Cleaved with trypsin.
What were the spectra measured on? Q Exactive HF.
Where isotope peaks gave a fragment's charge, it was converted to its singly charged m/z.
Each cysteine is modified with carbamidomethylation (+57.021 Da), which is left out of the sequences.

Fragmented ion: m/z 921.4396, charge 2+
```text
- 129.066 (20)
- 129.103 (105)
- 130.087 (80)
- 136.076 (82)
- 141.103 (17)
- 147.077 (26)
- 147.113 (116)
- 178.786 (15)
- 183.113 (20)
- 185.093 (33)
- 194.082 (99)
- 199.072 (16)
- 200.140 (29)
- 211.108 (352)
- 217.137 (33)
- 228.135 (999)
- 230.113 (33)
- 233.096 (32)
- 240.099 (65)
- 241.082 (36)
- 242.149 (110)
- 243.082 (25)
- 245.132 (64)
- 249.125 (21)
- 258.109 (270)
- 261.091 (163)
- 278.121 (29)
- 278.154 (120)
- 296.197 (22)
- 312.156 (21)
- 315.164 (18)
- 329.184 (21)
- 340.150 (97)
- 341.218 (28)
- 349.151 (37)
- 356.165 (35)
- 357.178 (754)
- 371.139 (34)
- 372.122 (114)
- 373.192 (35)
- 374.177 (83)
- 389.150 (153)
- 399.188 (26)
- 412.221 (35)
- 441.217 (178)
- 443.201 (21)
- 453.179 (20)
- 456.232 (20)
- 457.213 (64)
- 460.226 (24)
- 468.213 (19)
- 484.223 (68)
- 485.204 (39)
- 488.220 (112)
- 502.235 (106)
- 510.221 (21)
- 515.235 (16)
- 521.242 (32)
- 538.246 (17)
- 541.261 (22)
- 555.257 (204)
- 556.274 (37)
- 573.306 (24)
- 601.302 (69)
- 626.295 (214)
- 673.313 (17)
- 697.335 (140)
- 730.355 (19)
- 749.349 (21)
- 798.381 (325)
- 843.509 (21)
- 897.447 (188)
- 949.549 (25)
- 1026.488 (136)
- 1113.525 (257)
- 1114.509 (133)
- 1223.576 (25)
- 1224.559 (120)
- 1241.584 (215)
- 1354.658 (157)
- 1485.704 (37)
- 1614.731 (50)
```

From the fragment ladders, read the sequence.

Charge 2+ and m/z 921.4396 put the neutral mass of the precursor at 1840.865 Da.

The y ladder begins at 19.018 (water plus a proton) and is read from the C-terminus:
y1 147.113: +128.095 = K
y2 278.154: +131.041 = M
y3 441.217: +163.063 = Y
y4 555.257: +114.040 = N
y5 626.295: +71.038 = A
y6 697.335: +71.040 = A
y7 798.381: +101.046 = T
y8 897.447: +99.066 = V
y9 1026.488: +129.041 = E
y10 1113.525: +87.037 = S
y11 1241.584: +128.059 = Q
y12 1354.658: +113.074 = L/I
y13 1485.704: +131.046 = M
y14 1614.731: +129.027 = E
Subtracting the last y ion from MH+: 227.14 = possibly A + R, or L/I + N, or Q + V (order not shown)

The b ions, taken from the N-terminus, build up from a proton (1.007):
b2 228.135: +227.128 = possibly A + R, or L/I + N, or Q + V (order not shown)
b3 357.178: +129.043 = E
b4 488.220: +131.042 = M
b5 601.302: +113.082 = L/I

Combined: <227.128>EMLQSEVTAANYMK. These steps give only the mass of each gap. L = Leu or Ile.

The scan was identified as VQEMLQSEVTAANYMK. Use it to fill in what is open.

VQ weighs 227.127, for the gap of 227.128.
The whole peptide comes to 1840.870 Da, against 1840.865 measured.

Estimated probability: 99%
Peaks accounted for: y(1) at 147.113 | y(2) at 278.154 | y(3) at 441.217 | y(4) at 555.257 | y(5) at 626.295 | y(6) at 697.335 | y(7) at 798.381 | y(8) at 897.447 | y(9) at 1026.488 | y(10) at 1113.525 | y(11) at 1241.584 | y(12) at 1354.658 | y(13) at 1485.704 | y(14) at 1614.731 | b(2) at 228.135 | b(3) at 357.178 | b(4) at 488.220 | b(5) at 601.302 | y(1)-H2O at 129.103 | y(1)-NH3 at 130.087 | y(11)-H2O at 1223.576 | y(11)-NH3 at 1224.559 | b(2)-NH3 at 211.108 | b(3)-NH3 at 340.150 | a(2) at 200.140 | a(3) at 329.184 | a(4) at 460.226 | a(5) at 573.306 | int. ML-CO at 217.137 | int. QE-CO at 230.113 | int. EM-CO at 233.096 | int. QE-H2O at 240.099 | int. LQ at 242.149 | int. EM-H2O at 243.082 | int. ML at 245.132 | int. QE at 258.109 | int. EM at 261.091 | int. ANY at 349.151 | int. EML-H2O at 356.165 | int. QEM-H2O at 371.139 | int. MLQ at 373.192 | int. EML at 374.177 | int. QEM at 389.150 | int. QEML at 502.235 | imm. Y at 136.076